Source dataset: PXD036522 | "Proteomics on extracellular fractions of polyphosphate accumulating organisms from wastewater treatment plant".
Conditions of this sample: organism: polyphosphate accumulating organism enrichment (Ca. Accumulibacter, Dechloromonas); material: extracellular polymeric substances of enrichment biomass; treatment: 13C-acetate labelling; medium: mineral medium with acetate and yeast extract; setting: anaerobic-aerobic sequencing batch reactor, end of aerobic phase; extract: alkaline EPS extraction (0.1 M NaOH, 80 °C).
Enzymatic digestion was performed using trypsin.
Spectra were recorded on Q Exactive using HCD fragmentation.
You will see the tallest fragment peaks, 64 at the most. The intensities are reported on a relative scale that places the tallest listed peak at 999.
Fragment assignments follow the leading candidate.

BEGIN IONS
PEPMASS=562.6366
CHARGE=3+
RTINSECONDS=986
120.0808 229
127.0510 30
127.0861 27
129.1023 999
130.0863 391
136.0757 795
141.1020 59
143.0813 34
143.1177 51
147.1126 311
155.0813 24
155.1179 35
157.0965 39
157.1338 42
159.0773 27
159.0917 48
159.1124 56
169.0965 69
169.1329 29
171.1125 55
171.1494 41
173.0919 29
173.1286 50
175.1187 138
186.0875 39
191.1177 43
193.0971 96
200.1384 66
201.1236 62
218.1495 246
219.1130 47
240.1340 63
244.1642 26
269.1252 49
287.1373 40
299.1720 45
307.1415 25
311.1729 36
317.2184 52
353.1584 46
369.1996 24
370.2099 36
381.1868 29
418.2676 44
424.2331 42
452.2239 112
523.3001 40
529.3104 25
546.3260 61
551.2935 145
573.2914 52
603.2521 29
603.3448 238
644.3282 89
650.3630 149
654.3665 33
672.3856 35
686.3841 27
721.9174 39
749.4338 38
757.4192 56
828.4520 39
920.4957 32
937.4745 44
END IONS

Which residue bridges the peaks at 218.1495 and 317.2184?
It works out to 99.0689, which fits valine (V) (residue mass 99.0684).

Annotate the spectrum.
147.1126 y1
218.1495 y2
317.2184 y3
159.1124 y3++
418.2676 y4
546.3260 y6
603.3448 y7
937.4745 y11
159.0773 b2
353.1584 b4
452.2239 b5
551.2935 b6
650.3630 b7
749.4338 b8
920.4957 b11
129.1023 y1-H2O
130.0863 y1-NH3
200.1384 y2-H2O
201.1236 y2-NH3
424.2331 a5
523.3001 a6
143.1177 int. VA-CO
155.0813 int. AT-H2O
157.0965 int. VG
171.1125 int. VA
173.0919 int. AT
186.0875 int. GGA
287.1373 int. GGAT
381.1868 int. SGHV
136.0757 imm(Y)

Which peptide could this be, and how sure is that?
ASGHVVVVGGGYGGATVAK
Reliability: firm, 99%
Runners-up: none in contention